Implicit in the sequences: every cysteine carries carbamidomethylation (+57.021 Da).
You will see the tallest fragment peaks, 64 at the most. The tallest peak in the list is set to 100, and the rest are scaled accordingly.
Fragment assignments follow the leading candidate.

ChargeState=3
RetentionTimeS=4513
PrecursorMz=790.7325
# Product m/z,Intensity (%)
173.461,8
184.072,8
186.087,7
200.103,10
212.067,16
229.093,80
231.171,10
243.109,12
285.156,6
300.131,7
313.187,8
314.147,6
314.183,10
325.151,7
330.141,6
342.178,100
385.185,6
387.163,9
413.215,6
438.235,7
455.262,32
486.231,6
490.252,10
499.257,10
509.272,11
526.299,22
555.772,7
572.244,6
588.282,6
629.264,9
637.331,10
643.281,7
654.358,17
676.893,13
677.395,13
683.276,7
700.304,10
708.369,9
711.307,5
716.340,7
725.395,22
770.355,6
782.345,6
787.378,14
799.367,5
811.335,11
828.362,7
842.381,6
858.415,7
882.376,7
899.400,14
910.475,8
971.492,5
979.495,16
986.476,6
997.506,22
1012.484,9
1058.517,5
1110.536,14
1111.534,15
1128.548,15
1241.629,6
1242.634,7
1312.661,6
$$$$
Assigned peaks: 231.17 y2+ +VL; 1058.52 y10+; 1242.63 y12+ +LA; 229.09 b2+ +NN; 342.18 b3+ +I; 455.26 b4+ +L; 526.30 b5+ +A; 654.36 b6+ +Q; 725.40 b7+ +A; 910.48 b9+ +GQ; 997.51 b10+ +S; 1128.55 b11+ +M; 1241.63 b12+ +L; 1312.66 b13+ +A; 212.07 b2-NH3+; 325.15 b3-NH3+; 438.24 b4-NH3+; 509.27 b5-NH3+; 637.33 b6-NH3+; 708.37 b7-NH3+; 979.50 b10-H2O+; 1110.54 b11-H2O+; 314.18 a3+; 186.09 internal-GQ; 200.10 internal-AQ; 243.11 internal-NQ; 285.16 internal-QGV; 300.13 internal-NQG; 313.19 internal-LAQ; 314.15 internal-QAN; 330.14 internal-NQS; 385.19 internal-QAGQ; 387.16 internal-SNQG; 1111.53 b11-H2O+ isotope
Assignment: NNILAQAGQSMLAQANQSNQGVL
Estimated probability: 0.99
Mods: none; Calculated monoisotopic mass: 2369.1758 Da; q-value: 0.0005; Neutral mass: 2369.176 Da; Residues whose order the peaks leave open: G8-Q9, Q14-G21, V22-L23

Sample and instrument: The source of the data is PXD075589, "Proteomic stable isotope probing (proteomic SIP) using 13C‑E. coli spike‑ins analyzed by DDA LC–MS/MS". Sample conditions: organism: mouse gut microbiome with Escherichia coli spike-in; material: feces peptides spiked with E. coli peptides; treatment: 13C-labeled E. coli peptide spike-in; dose: 2 atom% 13C. The sample was digested using trypsin. Instrument = Orbitrap Fusion; fragmentation = HCD.